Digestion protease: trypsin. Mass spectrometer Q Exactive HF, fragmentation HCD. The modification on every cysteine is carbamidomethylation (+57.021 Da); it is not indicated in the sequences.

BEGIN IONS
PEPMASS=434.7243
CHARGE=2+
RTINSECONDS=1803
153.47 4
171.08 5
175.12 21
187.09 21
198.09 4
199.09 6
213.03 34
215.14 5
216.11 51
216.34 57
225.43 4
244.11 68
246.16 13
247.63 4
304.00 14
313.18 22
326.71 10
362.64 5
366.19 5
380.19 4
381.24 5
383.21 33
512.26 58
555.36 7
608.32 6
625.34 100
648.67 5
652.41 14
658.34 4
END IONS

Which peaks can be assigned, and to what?
175.12 is y1, 216.11 is a2, 244.11 is b2, 246.16 is y2, 247.63 is y4-H2O++, 313.18 is y5++, 366.19 is y3-NH3, 380.19 is int(LEH), 383.21 is y3, 512.26 is y4, 608.32 is y5-NH3, 625.34 is y5

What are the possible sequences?
GWLEHAR (near certain, 98%)

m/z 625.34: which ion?
m/z 625.34 is assigned as y5, that is, the last 5 residues (LEHAR), charge 1+.

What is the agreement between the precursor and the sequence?
Computed m/z 434.7248, giving -1.3 ppm error.

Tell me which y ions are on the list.
y1, y2, y3, y4 and y5.